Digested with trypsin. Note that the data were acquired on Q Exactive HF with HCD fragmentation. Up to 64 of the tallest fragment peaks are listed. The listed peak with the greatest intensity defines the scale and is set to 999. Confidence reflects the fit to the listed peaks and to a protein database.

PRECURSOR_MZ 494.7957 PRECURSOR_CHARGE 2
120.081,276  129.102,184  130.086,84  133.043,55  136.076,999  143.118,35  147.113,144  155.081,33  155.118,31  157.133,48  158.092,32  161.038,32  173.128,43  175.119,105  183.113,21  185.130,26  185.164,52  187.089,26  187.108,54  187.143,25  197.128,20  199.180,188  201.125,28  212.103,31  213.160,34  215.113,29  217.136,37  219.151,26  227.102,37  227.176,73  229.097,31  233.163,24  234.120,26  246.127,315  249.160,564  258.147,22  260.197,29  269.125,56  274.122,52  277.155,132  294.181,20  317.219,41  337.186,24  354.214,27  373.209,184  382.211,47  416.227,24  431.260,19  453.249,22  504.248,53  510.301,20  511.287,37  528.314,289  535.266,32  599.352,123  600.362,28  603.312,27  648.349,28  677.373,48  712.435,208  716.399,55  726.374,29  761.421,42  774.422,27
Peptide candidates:
1) YILAPNGLK [secure, 99%]
Chemical formula: C47H77N11O12
Precursor mass error: +1.5 ppm
Bonds covered: 7 of 8
Observed mass: 987.577 Da
Interpreted peaks: 129.102 -> y1-H2O+; 130.086 -> y1-NH3+; 136.076 -> Imm-Y; 147.113 -> y1+; 157.133 -> int. LA-CO; 185.130 -> int. LA; 199.180 -> int. IL-CO; 212.103 -> int. PN; 227.176 -> int. IL; 249.160 -> a2+; 260.197 -> y2+; 269.125 -> int. PNG; 277.155 -> b2+; 317.219 -> y3+; 382.211 -> int. PNGL; 431.260 -> y4+; 511.287 -> y5-NH3+; 528.314 -> y5+; 599.352 -> y6+; 712.435 -> y7+